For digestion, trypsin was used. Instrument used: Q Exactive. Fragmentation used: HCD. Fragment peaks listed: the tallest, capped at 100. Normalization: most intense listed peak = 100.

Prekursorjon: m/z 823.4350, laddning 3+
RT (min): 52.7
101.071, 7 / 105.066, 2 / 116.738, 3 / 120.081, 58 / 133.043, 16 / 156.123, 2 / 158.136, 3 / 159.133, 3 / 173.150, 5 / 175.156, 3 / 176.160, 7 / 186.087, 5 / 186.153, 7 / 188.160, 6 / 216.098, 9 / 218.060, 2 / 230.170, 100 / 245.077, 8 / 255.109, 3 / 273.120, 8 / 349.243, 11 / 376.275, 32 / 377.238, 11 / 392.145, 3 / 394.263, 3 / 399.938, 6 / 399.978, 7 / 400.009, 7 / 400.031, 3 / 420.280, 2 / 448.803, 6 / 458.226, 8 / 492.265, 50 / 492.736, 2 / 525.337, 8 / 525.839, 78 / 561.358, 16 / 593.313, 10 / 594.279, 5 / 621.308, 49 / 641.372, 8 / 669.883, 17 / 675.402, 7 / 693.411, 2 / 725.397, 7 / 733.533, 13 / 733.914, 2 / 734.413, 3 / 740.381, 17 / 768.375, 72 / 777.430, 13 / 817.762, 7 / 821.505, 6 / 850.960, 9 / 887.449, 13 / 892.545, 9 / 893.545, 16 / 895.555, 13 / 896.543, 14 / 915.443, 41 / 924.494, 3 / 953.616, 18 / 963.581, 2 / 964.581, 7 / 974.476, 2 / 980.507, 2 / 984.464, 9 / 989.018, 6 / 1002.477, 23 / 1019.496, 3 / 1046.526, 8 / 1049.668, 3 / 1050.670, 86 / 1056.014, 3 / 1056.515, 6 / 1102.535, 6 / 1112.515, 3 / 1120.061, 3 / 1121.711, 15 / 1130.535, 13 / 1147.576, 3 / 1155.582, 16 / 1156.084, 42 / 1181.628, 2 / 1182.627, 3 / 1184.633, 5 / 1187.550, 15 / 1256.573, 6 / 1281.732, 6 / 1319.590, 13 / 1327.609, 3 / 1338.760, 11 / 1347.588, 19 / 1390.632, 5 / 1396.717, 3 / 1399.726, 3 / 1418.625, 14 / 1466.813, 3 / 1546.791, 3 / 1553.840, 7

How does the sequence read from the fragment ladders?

Converting the precursor at m/z 823.4350 (3+) to neutral mass gives 2467.283 Da.

y series, C-terminal residue first, counted from water plus a proton (19.018):
y1 376.275: +357.257 = K(+229.16)
y2 733.533: +357.258 = K(+229.16)
y4 953.616: +220.083 = perhaps G + Y (order unknown)
y5 1050.670: +97.054 = P
y6 1121.711: +71.041 = A
y7 1281.732: +160.021 = C(+57.02)
y8 1338.760: +57.028 = G
y9 1466.813: +128.053 = Q
y10 1553.840: +87.027 = S
Difference between MH+ and the last y ion: 914.45 = an unassigned stretch

Beginning at a proton (1.007), read the b ions from the N-terminus:
b1 377.238: +376.231 = F with the terminal +229.16
b2 492.265: +115.027 = D
b3 621.308: +129.043 = E
b4 768.375: +147.067 = F
b5 915.443: +147.068 = F
b6 1002.477: +87.034 = S
b7 1130.535: +128.058 = Q
b8 1187.550: +57.015 = G
b9 1347.588: +160.038 = C(+57.02)
b10 1418.625: +71.037 = A

Result: [TMT6plex]-FDEFFSQGC[Carbamidomethyl]AP{220.083}K[TMT6plex]K[TMT6plex], incomplete where a mass is shown.

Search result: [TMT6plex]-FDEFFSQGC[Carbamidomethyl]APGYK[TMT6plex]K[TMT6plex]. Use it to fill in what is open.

GY accounts for the 220.083 gap (calc. 220.085).
Calculated mass 2467.281 Da; observed 2467.283 Da.

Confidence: 99%
Interpreted peaks: 101.071 = imm Q, 120.081 = imm F, 133.043 = imm C(cam), 186.087 = int(QG), 216.098 = int(SQ), 218.060 = int(GC[Carbamidomethyl]), 230.170 = whole tag, 245.077 = int(DE), 255.109 = int(SQG-H2O), 273.120 = int(SQG), 349.243 = a1, 376.275 = y1, 377.238 = b1, 392.145 = int(DEF), 448.803 = y3++, 492.265 = b2, 525.839 = y5++, 561.358 = y6++, 593.313 = a3, 621.308 = b3, 641.372 = y7++, 669.883 = y8++, 675.402 = int(PGYK[TMT6plex]), 725.397 = y9-NH3++, 733.533 = y2, 733.914 = y9++, 734.413 = y9++ M+1, 740.381 = a4, 768.375 = b4, 777.430 = y10++, 817.762 = precursor-NH3+++, 850.960 = y11++, 887.449 = a5, 915.443 = b5, 924.494 = y12++, 953.616 = y4, 974.476 = a6, 980.507 = y13-NH3++, 984.464 = b6-H2O, 989.018 = y13++, 1002.477 = b6, 1046.526 = y14++, 1050.670 = y5, 1102.535 = a7, 1112.515 = b7-H2O, 1121.711 = y6, 1130.535 = b7, 1187.550 = b8, 1281.732 = y7, 1319.590 = a9, 1338.760 = y8, 1347.588 = b9, 1390.632 = a10, 1418.625 = b10, 1466.813 = y9, 1553.840 = y10